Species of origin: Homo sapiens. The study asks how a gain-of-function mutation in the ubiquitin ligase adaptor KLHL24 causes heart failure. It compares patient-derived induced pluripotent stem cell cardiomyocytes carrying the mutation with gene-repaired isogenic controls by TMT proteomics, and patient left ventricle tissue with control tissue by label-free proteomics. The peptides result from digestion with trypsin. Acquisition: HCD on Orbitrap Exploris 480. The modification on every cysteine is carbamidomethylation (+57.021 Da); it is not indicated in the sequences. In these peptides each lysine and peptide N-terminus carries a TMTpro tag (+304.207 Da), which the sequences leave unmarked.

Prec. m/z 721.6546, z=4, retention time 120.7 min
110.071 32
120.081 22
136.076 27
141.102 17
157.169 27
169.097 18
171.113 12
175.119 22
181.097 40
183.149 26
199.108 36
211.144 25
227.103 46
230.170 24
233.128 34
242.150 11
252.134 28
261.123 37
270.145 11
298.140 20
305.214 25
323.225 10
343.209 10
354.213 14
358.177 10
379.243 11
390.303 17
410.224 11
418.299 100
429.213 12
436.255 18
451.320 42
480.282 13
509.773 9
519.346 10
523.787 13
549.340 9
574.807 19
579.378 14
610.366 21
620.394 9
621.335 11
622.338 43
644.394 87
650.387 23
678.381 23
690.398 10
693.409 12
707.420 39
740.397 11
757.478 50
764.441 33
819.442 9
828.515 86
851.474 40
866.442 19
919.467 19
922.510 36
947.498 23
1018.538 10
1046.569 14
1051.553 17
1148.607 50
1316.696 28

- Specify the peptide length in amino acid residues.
  Residues: 26.

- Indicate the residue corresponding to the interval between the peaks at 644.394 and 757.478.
  The difference is 113.084, which corresponds to leucine or isoleucine (L/I), residue mass 113.084.

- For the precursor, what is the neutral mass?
  2882.589 Da [(m/z − 1.00728) × 4].

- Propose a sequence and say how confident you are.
  LPELAPTAPLPYPAPEASGPPAVAPR, probability 99%

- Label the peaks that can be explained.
  175.119 y1 | 343.209 y3 | 610.366 y6 | 707.420 y7 | 354.213 y7 2+ | 764.441 y8 | 851.474 y9 | 922.510 y10 | 1051.553 y11 | 1148.607 y12 | 574.807 y12 2+ | 1316.696 y14 | 418.299 b1 | 644.394 b3 | 757.478 b4 | 828.515 b5 | 690.398 y7-NH3 | 390.303 a1 | 141.102 internal AP-CO | 169.097 internal AP | 171.113 internal AV | 181.097 internal PT-H2O | 183.149 internal PL-CO | 199.108 internal PT | 211.144 internal PL | 227.103 internal PE | 233.128 internal PY-CO | 242.150 internal AVA | 252.134 internal GPP | 261.123 internal PY | 270.145 internal APT | 298.140 internal APE | 358.177 internal PYP | 429.213 internal PYPA | 436.255 internal PPAVA | 480.282 internal PTAPL | 136.076 Y immonium | 305.214 intact tag